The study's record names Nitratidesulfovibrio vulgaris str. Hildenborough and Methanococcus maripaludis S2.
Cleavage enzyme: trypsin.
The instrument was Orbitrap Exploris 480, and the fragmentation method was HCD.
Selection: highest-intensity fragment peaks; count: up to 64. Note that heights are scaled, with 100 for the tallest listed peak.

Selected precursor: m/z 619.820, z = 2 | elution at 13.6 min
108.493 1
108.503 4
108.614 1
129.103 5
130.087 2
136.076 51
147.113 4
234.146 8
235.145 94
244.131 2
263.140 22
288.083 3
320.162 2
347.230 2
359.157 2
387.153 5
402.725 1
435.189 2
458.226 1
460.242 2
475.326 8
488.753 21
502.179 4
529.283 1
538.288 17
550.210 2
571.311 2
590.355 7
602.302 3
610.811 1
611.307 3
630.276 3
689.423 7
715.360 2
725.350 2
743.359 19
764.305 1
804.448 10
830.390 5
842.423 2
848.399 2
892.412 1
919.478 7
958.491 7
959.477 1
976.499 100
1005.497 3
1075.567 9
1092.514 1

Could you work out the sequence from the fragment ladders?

With m/z 619.820 and charge 2+, the precursor has a neutral mass of 1237.625 Da.

y-ion ladder, read starting at the C-terminus, from H2O plus a proton (19.018):
y1 147.113: +128.095 = K
y2 234.146: +87.033 = S
y3 347.230: +113.084 = L/I
y4 475.326: +128.096 = K
y5 590.355: +115.029 = D
y6 689.423: +99.068 = V
y7 804.448: +115.025 = D
y8 919.478: +115.030 = D
y9 976.499: +57.021 = G
y10 1075.567: +99.068 = V
Last y ion to whole peptide (MH+): 163.07 = Y

b series, N-terminal residue first, counted from a proton (1.007):
b2 263.140: +262.133 = a gap that could be V + Y
b3 320.162: +57.022 = G
b4 435.189: +115.027 = D
b5 550.210: +115.021 = D
b7 764.305: +214.095 = a gap that could be D + V
b8 892.412: +128.107 = K
b9 1005.497: +113.085 = L/I
b10 1092.514: +87.017 = S
Gap between the last b ion and the whole peptide (MH+, less water): 128.11 = K

With a calculated mass of 1237.619 Da, YVGDDVDKISK is the matched peptide. Note that the steps do not separate L from I.

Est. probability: 99%
Peak identities: 976.499 [y9], 235.145 [a2], 136.076 [imm(Y)], 263.140 [b2], 488.753 [y9²⁺], 538.288 [y10²⁺], 804.448 [y7], 1075.567 [y10], 475.326 [y4], 234.146 [y2], 919.478 [y8], 689.423 [y6], 590.355 [y5], 958.491 [y9-H2O], 129.103 [y1-H2O], 387.153 [VGDD internal], 147.113 [y1], 1005.497 [b9], 611.307 [prec-NH3²⁺], 288.083 [GDD internal], 244.131 [DK internal], 320.162 [b3], 347.230 [y3], 130.087 [y1-NH3], 550.210 [b5], 460.242 [y8²⁺], 435.189 [b4], 1092.514 [b10], 402.725 [y7²⁺], 959.477 [y9-NH3], 458.226 [DVDK internal], 892.412 [b8], 529.283 [y10-H2O²⁺], 610.811 [prec-H2O²⁺], 764.305 [b7]